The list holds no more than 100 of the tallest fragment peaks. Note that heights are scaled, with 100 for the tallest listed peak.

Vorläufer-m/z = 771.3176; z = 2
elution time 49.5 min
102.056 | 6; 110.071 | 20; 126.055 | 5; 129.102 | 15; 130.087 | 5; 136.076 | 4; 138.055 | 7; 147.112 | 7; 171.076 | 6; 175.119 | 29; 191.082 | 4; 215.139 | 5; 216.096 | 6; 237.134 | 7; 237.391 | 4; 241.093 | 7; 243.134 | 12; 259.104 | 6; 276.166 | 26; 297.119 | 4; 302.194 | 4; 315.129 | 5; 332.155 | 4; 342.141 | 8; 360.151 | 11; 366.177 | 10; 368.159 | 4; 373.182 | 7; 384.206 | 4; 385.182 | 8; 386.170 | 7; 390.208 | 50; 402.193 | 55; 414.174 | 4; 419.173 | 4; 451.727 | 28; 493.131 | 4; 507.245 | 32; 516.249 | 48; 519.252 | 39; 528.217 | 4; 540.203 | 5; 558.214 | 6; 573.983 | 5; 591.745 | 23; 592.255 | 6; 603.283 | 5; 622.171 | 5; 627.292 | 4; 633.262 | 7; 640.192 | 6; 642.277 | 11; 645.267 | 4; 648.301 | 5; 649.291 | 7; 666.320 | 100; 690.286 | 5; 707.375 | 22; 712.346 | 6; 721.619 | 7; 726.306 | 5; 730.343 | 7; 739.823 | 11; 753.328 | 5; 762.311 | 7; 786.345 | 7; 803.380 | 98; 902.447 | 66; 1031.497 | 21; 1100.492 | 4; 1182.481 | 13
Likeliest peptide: GSNTC[Trioxidation]EVHFENTR (0.90)
Theoretical neutral mass: 1540.6212 Da
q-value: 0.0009
Source protein: Complex I assembly factor ACAD9, mitochondrial (Acad9, Q8JZN5)
Organism: Mus musculus
Observed mass: 1540.621 Da
Interpreted peaks: 102.06 = immonium E, 110.07 = immonium H, 175.12 = y1, 216.10 = internal-NT, 237.13 = internal-VH, 241.09 = b3-H2O, 259.10 = b3, 276.17 = y2, 332.16 = a4, 342.14 = b4-H2O, 360.15 = b4, 366.18 = internal-EVH, 373.18 = y3-NH3, 384.21 = internal-VHF, 390.21 = y3, 402.19 = y6 2+, 414.17 = internal-HFE, 451.73 = y7 2+, 493.13 = b5-H2O, 507.25 = y8-H2O 2+, 516.25 = y8 2+, 519.25 = y4, 528.22 = internal-HFEN, 591.75 = y9 2+, 622.17 = b6-H2O, 633.26 = y10-H2O 2+, 640.19 = b6, 649.29 = y5-NH3, 666.32 = y5, 690.29 = y11-H2O 2+, 762.31 = prec-H2O 2+, 786.35 = y6-NH3, 803.38 = y6, 902.45 = y7, 1031.50 = y8, 1182.48 = y9

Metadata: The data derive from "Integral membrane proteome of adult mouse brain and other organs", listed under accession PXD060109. Source organism: Mus musculus. The sample: genotype: wild type; material: kidney; extract: integral membrane fraction (carbonate-extracted); time: adult. Proteins were digested with trypsin.